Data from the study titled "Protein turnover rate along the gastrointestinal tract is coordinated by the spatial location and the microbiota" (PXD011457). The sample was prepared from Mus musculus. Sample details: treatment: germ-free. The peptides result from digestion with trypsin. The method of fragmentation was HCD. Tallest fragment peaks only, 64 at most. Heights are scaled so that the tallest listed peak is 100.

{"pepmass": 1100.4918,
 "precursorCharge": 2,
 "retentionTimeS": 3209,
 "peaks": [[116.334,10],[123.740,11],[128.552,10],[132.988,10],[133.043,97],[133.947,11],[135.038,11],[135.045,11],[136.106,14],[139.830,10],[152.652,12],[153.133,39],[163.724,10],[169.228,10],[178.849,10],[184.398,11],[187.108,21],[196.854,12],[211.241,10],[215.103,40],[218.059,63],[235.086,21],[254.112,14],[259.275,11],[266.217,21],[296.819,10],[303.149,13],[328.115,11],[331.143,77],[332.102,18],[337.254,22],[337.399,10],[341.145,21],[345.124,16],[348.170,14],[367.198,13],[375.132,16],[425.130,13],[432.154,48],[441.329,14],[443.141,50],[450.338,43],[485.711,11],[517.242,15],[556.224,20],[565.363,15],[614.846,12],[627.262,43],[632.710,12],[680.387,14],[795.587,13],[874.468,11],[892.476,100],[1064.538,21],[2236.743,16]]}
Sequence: DVC[+57.0215]GLC[+57.0215]GNFNGNPDDDLALK[+6.0201] (99%)
Mods: carbamidomethylation on C3, carbamidomethylation on C6 and a heavy SILAC label on K20; Molecular formula: C84[13C]6H140N26O34S2; Matched intensity: 59%; From protein: Mucin-2 (Fcgbp, E9Q9C6); Position in protein: 582-601; Protein's organism: Mus musculus; Neutral mass: 2198.969 Da; Order not fixed by the main ion series: D1-V2, L5-N12, P13-D14
Fragment assignments: y1 at 153.133, y2 at 266.217, y3 at 337.254, y4 at 450.338, y5 at 565.363, y6 at 680.387, y8 at 892.476, b2 at 215.103, b3 at 375.132, b4 at 432.154, y1-NH3 at 136.106, y8-H2O at 874.468, a2 at 187.108, int(PDD) at 328.115, int(C[+57.0215]GL) at 331.143, int(C[+57.0215]GN) at 332.102, int(PDDD) at 443.141, int(PDDDL) at 556.224, int(PDDDLA) at 627.262, imm(C(cam)) at 133.043